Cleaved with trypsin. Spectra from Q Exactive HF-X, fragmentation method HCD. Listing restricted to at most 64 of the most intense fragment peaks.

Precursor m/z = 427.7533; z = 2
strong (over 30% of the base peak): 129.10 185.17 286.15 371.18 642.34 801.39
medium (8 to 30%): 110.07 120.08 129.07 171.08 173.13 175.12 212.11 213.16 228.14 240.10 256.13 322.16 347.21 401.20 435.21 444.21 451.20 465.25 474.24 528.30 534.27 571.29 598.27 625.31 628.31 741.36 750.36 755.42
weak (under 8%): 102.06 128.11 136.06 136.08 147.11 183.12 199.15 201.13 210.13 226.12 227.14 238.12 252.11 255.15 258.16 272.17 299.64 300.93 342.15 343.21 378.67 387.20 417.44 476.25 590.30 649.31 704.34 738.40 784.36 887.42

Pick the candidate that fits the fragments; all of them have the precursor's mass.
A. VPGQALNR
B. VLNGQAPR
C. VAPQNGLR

B, VLNGQAPR. Count of matched b and y ions: 2 for A, 7 for B and 2 for C.

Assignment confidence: confident, 99%
Ion assignments: 175.12 -> y1, 272.17 -> y2, 343.21 -> y3, 528.30 -> y5, 642.34 -> y6, 755.42 -> y7, 213.16 -> b2, 255.15 -> y2-NH3, 625.31 -> y6-NH3, 738.40 -> y7-NH3, 185.17 -> a2